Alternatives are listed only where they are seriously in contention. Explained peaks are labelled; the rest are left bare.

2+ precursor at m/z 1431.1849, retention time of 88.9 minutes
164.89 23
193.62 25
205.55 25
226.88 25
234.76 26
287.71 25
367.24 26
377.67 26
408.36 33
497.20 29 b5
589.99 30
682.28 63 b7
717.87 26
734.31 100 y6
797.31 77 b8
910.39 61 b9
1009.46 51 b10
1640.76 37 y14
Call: [Gln->pyro-Glu]-QAADQNADLVVLPEYAVFTVPTMDDR 90%
PTMs: cyclisation to pyroglutamate on the N-terminus | Chemical formula: C126H193N31O43S | Theoretical neutral mass: 2860.3589 Da | Organism: Mycolicibacterium smegmatis | Stretches of unproven order: Q1-Q5, N6-A7, V11-L12, P13-V20, P21-R26

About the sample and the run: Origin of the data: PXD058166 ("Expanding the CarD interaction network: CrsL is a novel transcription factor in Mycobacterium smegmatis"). The sample derives from Mycolicibacterium smegmatis. FLAG pull-downs were used to find interaction partners of the essential transcription factor CarD and of ApeB in Mycobacterium smegmatis. Eluates from CarD-FLAG, ApeB-FLAG and untagged wild-type strains were analysed at exponential and stationary growth phase, one run each. Sample details: material: cells; genotype: ApeB-FLAG; treatment: anhydrotetracycline induction; dose: 10 ng/mL anhydrotetracycline; time: stationary phase (24 h); medium: Middlebrook 7H9 with 0.2% glycerol and 0.05% Tween 80; extract: anti-FLAG immunoprecipitation eluate. The peptides come from proteins digested with trypsin. Instrument used: Orbitrap Fusion Lumos. Fragmentation used: HCD.